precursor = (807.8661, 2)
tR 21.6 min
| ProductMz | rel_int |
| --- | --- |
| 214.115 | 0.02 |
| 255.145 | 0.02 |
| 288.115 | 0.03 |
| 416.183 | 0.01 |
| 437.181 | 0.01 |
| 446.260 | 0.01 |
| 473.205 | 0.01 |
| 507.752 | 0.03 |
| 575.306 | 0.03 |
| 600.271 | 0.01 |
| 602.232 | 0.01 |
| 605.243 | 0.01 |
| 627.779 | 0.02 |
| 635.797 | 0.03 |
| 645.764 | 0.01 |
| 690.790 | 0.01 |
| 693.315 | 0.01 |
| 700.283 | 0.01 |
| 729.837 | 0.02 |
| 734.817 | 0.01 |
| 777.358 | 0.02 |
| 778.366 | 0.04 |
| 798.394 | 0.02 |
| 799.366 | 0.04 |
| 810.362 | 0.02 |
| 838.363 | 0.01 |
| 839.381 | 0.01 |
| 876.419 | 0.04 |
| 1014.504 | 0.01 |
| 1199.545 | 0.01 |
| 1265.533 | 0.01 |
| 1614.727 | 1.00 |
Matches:
1. GTADAGEHVSDEIDAK (very strong)
PTMs: none
Monoisotopic mass: 1613.7169 Da
Error: +0.5 ppm
Bond coverage: 10 of 15
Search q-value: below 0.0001
Observed mass: 1613.718 Da
Peak identities: 446.26 (y4+), 575.31 (y5+ +E), 777.36 (y7+ +SD), 876.42 (y8+ +V), 1199.55 (y11+ +GEH), 600.27 (y11++), 635.80 (y12++ +A), 693.32 (y13++ +D), 416.18 (b5+), 473.21 (b6+ +G), 602.23 (b7+ +E), 838.36 (b9+ +HV), 734.82 (b15++), 799.37 (precursor-NH3++), 1614.73 (precursor+)

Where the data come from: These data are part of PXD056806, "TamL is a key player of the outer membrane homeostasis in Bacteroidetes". Sample species: Flavobacterium johnsoniae. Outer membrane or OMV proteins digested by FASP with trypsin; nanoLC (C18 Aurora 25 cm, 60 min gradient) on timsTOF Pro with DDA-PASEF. Peptides were produced with trypsin as the protease. Mass spectrometer used: timsTOF Pro.